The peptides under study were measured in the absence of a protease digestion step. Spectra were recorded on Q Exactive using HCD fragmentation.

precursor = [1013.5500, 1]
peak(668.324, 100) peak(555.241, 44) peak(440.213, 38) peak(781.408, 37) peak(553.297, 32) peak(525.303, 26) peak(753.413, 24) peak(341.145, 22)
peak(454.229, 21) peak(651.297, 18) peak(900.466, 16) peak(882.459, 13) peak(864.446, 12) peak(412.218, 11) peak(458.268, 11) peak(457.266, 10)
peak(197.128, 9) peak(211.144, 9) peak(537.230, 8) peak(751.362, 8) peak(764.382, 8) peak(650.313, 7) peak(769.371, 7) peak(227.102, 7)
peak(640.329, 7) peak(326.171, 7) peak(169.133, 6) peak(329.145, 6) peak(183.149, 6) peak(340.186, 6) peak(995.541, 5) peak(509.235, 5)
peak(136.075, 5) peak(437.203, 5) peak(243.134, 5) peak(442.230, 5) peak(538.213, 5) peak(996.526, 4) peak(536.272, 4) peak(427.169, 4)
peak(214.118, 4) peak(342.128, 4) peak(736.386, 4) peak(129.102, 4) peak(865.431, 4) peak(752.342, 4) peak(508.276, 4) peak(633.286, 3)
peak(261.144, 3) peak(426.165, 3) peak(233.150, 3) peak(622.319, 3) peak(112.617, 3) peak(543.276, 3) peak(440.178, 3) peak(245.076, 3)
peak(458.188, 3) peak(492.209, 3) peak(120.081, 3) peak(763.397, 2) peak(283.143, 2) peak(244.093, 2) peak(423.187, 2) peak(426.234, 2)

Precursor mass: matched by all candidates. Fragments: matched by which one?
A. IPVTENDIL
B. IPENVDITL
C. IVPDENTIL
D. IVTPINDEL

Result: B, IPENVDITL. Number of matched b and y ions: 4 for A, 9 for B, 4 for C and 4 for D.

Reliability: secure, 99%
Identified fragments: 668.324 (b6) | 555.241 (PENVD internal) | 440.213 (PENV internal) | 781.408 (b7) | 553.297 (b5) | 525.303 (a5) | 753.413 (a7) | 341.145 (PEN internal) | 454.229 (b4) | 651.297 (b6-NH3) | 900.466 (y8) | 882.459 (b8) | 864.446 (b8-H2O) | 211.144 (b2) | 764.382 (b7-NH3) | 650.313 (b6-H2O) | 227.102 (PE internal) | 640.329 (a6) | 329.145 (NVD internal) | 183.149 (a2) | 340.186 (b3) | 995.541 (p-H2O) | 437.203 (b4-NH3) | 442.230 (NVDI internal) | 996.526 (p-NH3) | 536.272 (b5-NH3) | 214.118 (NV internal) | 865.431 (b8-NH3) | 233.150 (y2) | 458.188 (ENVD internal) | 763.397 (b7-H2O) | 244.093 (EN internal) | 426.234 (a4)